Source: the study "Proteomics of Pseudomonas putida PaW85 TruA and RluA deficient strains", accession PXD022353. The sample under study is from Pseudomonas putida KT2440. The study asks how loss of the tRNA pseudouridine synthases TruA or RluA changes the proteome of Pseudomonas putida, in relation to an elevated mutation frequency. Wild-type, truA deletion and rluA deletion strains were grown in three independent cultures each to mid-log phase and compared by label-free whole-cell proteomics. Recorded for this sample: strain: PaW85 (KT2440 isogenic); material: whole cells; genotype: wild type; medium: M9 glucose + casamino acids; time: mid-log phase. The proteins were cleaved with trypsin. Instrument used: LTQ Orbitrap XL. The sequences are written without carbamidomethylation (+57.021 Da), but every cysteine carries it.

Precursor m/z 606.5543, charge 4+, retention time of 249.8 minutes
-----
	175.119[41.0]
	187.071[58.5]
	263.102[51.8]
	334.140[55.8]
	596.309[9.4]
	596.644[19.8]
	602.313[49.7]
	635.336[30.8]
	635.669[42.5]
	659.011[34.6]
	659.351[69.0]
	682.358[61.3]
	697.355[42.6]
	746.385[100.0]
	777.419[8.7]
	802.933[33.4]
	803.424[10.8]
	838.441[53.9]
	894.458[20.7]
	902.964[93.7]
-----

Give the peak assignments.
y12++ 746.385; y15++ 902.964; y17+++ isotope 659.351; y11++ 682.358; b2 187.071; b3 334.140; y14++ 838.441; internal FD 263.102; y15+++ 602.313; y18+++ 697.355; y16+++ isotope 635.669; y1 175.119; y17+++ 659.011; y13++ 802.933; y16+++ 635.336; y15-NH3++ 894.458

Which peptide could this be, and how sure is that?
- DAFDAVEALQGEVYRELEGRR (prob. 99%)

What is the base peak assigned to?
Ion y12++ is the peak at m/z 746.385: the last 12 residues (QGEVYRELEGRR), charge 2+.